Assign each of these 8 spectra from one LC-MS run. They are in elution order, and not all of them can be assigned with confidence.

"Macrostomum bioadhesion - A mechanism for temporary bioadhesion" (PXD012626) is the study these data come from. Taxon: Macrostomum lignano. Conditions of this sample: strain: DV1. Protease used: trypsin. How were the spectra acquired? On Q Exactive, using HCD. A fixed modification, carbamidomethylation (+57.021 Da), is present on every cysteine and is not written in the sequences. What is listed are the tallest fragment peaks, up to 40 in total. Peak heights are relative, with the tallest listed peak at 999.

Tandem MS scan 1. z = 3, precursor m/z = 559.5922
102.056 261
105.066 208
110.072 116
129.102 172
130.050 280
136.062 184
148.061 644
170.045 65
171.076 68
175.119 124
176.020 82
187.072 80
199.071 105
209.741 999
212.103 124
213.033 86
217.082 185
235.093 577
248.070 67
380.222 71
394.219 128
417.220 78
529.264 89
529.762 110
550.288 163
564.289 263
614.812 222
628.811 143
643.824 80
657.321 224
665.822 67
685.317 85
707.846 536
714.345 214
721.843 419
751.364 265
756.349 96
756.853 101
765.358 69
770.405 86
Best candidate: unknown
Neutral mass: 1675.755 Da

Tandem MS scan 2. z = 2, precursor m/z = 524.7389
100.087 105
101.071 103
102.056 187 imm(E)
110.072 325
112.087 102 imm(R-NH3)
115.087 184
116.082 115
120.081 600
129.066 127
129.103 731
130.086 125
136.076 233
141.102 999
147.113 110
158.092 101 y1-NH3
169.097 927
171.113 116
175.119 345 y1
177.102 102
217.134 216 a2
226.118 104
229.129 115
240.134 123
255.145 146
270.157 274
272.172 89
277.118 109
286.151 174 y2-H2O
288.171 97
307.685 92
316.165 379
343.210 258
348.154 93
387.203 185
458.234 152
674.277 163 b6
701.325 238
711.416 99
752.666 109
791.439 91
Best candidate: MINEADAER
ID confidence: long shot, 30%
Could also be: PAASM(+15.99)SSEPR - long shot, 10%; something else - toss-up, 60%
Neutral mass: 1047.463 Da

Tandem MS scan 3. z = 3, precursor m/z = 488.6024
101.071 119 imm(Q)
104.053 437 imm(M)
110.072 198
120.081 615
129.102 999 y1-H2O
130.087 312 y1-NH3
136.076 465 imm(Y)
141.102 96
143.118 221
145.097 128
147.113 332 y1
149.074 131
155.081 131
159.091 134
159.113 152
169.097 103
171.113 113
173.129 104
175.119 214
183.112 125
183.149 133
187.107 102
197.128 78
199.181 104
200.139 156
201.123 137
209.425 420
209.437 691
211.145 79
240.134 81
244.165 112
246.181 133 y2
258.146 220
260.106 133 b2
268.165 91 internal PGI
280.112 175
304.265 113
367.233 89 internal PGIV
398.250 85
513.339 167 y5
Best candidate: MQVDSVKYPGIVK
ID confidence: very likely, 85%
Could also be: something else - long shot, 15%
Formula: C66H110N16O19S | Precursor mass error: -0.0 ppm | Matched intensity: 39% | Bond coverage: 4 of 12 | Neutral mass: 1462.785 Da | Residues the ladder does not order: M1-Q2, V3-Y8, P9-I11

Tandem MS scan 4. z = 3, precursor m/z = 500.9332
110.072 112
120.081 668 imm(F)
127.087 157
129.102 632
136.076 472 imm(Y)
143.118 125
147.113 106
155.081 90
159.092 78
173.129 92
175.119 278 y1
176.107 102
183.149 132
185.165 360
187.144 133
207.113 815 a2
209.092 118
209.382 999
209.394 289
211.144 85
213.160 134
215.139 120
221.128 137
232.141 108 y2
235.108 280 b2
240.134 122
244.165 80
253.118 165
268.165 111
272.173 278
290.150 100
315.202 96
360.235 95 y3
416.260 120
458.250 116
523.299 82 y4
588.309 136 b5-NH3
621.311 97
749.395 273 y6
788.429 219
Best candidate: SFLEKFPEYKGR
ID confidence: very likely, 90%
Formula: C71H105N17O19 | Precursor mass error: +0.3 ppm | Matched intensity: 37% | Bond coverage: 6 of 11 | Neutral mass: 1499.778 Da | Residues the ladder does not order: S1-F2, L3-F6, P7-E8

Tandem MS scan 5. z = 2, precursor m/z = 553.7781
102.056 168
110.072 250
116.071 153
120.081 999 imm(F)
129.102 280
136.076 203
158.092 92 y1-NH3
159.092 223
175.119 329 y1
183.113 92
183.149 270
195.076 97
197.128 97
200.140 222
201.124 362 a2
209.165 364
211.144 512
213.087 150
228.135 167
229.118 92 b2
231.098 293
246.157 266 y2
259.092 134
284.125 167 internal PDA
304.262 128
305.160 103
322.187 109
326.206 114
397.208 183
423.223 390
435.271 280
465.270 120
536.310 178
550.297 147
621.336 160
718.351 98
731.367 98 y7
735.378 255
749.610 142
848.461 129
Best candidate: DLFSSVPDAR
ID confidence: toss-up, 55%
Could also be: something else - toss-up, 45%
Neutral mass: 1105.542 Da

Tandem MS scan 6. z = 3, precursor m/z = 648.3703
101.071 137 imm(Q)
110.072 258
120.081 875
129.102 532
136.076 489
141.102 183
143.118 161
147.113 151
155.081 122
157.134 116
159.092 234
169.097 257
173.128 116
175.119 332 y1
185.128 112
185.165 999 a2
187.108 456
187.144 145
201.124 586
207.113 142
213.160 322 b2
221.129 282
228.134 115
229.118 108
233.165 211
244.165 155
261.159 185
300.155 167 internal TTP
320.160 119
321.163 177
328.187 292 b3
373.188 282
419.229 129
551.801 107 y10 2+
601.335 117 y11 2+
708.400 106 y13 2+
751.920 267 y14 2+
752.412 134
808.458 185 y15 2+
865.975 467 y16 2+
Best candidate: IVDLSTLVAQSTTPSVRR
ID confidence: very likely, 90%
Formula: C83H147N25O28 | Precursor mass error: +2.2 ppm | Matched intensity: 34% | Bond coverage: 7 of 17 | Neutral mass: 1942.089 Da | Residues the ladder does not order: I1-V2, T6-L7, A9-R17

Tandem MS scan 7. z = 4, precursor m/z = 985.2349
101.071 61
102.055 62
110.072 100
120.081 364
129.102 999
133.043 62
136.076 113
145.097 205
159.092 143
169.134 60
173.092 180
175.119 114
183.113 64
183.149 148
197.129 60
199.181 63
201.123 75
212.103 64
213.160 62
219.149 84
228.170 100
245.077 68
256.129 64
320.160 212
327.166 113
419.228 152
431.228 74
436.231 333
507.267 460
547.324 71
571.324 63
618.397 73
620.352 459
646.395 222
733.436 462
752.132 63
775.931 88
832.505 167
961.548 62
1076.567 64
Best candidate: none found
Neutral mass: 3936.910 Da

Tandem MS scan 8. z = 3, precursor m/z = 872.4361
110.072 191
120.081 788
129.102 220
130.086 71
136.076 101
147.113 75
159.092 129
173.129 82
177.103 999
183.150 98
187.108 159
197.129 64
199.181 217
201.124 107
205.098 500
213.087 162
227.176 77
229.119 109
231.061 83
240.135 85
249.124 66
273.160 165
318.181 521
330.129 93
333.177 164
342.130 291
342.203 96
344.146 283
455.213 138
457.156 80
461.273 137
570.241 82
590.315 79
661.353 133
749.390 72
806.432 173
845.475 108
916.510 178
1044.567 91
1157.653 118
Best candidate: no confident match
Neutral mass: 2614.286 Da